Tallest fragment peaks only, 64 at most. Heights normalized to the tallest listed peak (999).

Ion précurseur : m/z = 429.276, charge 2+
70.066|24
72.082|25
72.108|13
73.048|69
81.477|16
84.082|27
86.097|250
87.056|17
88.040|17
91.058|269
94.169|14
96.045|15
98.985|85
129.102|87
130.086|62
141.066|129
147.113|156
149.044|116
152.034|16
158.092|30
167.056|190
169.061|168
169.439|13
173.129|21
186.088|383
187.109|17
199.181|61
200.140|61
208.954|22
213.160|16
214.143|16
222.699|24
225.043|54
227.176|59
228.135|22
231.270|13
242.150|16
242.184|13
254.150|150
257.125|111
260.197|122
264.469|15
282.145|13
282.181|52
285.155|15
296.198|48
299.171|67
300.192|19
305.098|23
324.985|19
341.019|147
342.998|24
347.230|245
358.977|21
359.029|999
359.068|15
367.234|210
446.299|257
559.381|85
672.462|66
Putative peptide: ANLIVSLK, probability 99%
Modifications: none; Intensity explained: 40%; Source protein: Uncharacterized protein (SMACR_12071, A0A8S8ZY69); Protein positions: 760-767; Organism: Sordaria macrospora
Fragment matches: imm. V (72.08), imm. K-NH3 (84.08), imm. L/I (86.10), imm. N (87.06), y1-H2O (129.10), y1-NH3 (130.09), y1 (147.11), a2 (158.09), b2-NH3 (169.06), b2 (186.09), y2 (260.20), b3-NH3 (282.15), internal IVS-H2O (282.18), b3 (299.17), internal IVS (300.19), y3 (347.23), y4 (446.30), y5 (559.38), y6 (672.46)

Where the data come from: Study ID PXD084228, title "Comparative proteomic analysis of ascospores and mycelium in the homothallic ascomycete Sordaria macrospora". Sample origin: Sordaria macrospora. Mycelium (liquid SWG, 4 days) or ascospores (solid SWG, 9-12 days) ground in liquid nitrogen, lysed; 12% SDS-PAGE lanes cut into 6 slices, in-gel digestion, C18 STAGE tips; nanoLC C18 on Q Exactive HF, data-dependent top-10 HCD. The sample: genotype: wild type; medium: SWG medium. Peptides were generated by digestion with trypsin. Setup: Q Exactive HF, HCD.